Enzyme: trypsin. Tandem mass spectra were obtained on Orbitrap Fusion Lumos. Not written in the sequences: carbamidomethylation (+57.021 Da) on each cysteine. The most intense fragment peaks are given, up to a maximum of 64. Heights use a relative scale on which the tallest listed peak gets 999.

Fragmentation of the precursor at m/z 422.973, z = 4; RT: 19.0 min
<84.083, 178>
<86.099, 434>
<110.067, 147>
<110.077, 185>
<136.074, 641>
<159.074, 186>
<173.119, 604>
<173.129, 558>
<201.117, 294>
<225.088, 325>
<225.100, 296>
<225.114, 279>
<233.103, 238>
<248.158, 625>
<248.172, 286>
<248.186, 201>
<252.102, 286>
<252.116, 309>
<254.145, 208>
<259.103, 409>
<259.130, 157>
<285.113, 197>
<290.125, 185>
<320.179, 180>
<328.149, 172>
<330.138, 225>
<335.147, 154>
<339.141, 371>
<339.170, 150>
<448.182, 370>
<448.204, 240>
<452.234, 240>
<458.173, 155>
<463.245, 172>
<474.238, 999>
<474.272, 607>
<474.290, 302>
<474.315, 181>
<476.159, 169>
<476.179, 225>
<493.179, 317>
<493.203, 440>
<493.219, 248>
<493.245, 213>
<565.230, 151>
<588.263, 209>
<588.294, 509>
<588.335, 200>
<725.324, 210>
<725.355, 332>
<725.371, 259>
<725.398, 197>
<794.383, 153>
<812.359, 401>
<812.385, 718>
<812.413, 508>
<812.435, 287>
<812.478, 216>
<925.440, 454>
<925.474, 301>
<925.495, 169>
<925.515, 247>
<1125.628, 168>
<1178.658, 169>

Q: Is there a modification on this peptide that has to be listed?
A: No modifications to list.

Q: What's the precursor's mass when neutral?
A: 1687.863 Da, which is the difference m/z − 1.00728 multiplied by 4.

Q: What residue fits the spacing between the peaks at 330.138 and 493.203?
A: Subtraction gives 163.065, which matches the residue mass of tyrosine (Y) (163.063).

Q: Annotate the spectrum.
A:
y7: 812.39
immonium Y: 136.07
y2: 248.16
y5: 588.29
b5: 493.20
immonium L/I: 86.10
int. SGN: 259.10
int. SHN: 339.14
y6: 725.36
y8: 925.47
b4: 330.14
b5-NH3: 476.18
b2: 159.07
immonium K-NH3: 84.08
int. PET: 328.15
y8++: 463.25
y7-H2O: 794.38

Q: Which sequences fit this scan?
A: ASGNYATVISHNPETK 99%

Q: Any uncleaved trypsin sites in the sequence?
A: None.

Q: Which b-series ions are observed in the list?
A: b2, b4 and b5.

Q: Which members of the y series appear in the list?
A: y2, y5, y6, y7 and y8.

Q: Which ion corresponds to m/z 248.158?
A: The peak at m/z 248.158 comes from y2, that is, the last 2 residues (TK), charge 1+.